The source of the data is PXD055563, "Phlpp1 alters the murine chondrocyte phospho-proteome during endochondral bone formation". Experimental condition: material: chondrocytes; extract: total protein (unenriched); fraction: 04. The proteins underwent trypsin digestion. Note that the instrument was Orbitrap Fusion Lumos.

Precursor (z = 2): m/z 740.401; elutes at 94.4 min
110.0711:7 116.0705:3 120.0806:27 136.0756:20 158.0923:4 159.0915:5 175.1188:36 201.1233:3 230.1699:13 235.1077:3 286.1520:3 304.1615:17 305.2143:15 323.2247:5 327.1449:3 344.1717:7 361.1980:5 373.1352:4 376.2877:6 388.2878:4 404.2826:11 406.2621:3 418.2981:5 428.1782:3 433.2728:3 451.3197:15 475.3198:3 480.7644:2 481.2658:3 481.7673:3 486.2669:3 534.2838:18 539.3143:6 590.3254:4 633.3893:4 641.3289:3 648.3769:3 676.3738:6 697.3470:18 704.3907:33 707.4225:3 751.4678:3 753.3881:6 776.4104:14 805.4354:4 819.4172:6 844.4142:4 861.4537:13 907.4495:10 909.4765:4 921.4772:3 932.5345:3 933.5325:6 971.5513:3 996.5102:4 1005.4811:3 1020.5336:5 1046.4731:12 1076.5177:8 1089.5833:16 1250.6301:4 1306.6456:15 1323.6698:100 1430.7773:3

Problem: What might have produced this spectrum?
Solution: [+304.2071]-VAGEDMLVWR
Reliability: very high, 99%
Alternative assignments: none in contention

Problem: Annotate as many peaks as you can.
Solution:
mz,ion
158.0923,y1-NH3
159.0915,Imm-W
175.1188,y1
305.2143,intact tag
344.1717,y2-NH3
361.1980,y2
373.1352,int AGED
376.2877,a1
404.2826,b1
475.3198,b2
704.3907,y5
776.4104,b5
819.4172,y6
907.4495,b6
1005.4811,y8
1020.5336,b7
1076.5177,y9

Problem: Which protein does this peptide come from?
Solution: LEM domain-containing protein 2 (Lemd2, Q6DVA0), residues 490 to 499.